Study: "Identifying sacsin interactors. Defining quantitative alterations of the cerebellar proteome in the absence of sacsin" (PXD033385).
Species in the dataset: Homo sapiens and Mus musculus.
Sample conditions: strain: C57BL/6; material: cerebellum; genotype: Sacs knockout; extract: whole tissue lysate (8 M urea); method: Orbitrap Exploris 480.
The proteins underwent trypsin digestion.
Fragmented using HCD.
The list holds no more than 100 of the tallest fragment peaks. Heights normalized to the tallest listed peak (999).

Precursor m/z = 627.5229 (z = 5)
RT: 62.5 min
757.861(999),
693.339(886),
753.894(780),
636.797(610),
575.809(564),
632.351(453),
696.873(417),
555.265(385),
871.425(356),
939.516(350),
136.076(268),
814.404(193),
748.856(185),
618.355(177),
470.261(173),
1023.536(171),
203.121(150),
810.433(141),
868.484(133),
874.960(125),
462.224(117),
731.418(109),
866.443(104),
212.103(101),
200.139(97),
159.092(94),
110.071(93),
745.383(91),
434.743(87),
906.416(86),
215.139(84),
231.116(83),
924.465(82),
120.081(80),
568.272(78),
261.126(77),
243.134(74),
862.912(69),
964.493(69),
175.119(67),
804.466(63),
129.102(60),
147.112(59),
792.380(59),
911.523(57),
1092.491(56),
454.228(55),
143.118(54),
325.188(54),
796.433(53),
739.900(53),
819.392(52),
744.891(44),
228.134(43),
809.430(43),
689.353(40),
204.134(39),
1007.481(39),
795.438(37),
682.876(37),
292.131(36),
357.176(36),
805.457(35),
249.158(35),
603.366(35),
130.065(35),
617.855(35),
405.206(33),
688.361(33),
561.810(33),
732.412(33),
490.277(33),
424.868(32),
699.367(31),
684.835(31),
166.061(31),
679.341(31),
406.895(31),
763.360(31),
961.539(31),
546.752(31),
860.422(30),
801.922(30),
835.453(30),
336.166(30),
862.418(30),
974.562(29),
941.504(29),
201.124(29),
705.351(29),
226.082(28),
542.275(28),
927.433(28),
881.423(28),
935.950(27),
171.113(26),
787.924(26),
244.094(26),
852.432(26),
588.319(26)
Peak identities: 110.07: H immonium, 136.08: Y immonium, 143.12: internal GI-CO, 159.09: W immonium, 171.11: internal GI, 175.12: y1, 200.14: internal NL-CO, 212.10: internal PN, 215.14: internal LE-CO, 226.08: internal EN-H2O, 228.13: internal NL, 243.13: internal LE, 244.09: internal EN, 325.19: internal PNL, 357.18: internal NLE, 405.21: y6++, 424.87: y9+++, 434.74: b7++, 454.23: internal PNLE, 462.22: y7++, 470.26: b8++, 490.28: b4, 542.28: y4-NH3, 546.75: y8-NH3++, 555.27: y8++, 568.27: internal PNLEN, 575.81: b10++, 603.37: b5, 632.35: b11++, 636.80: y9++, 688.36: b12-NH3++, 693.34: y10++, 696.87: b12++, 731.42: b6, 744.89: b13-H2O++, 745.38: b13-NH3++, 748.86: y11-H2O++, 753.89: b13++, 757.86: y11++, 792.38: y6-NH3, 801.92: b14-NH3++, 810.43: b14++, 814.40: y12++, 862.42: y13-H2O++, 862.91: y13-NH3++, 866.44: b15-NH3++, 868.48: b7, 871.43: y13++, 874.96: b15++, 906.42: y7-NH3, 911.52: a8, 927.43: y14-NH3++, 935.95: y14++, 939.52: b8, 1092.49: y8-NH3
ID: YRGIIQHAPNLENIELYWNSYNNRR
Confidence: 0.90
Backbone bonds with an ion: 16 of 24 | From protein: Protein NDRG2 (Ndrg2, Q9QYG0) | Protein positions: 217-241 | Species: Mus musculus | Order taken from the database: Y1-I4, P9-N10, S20-R24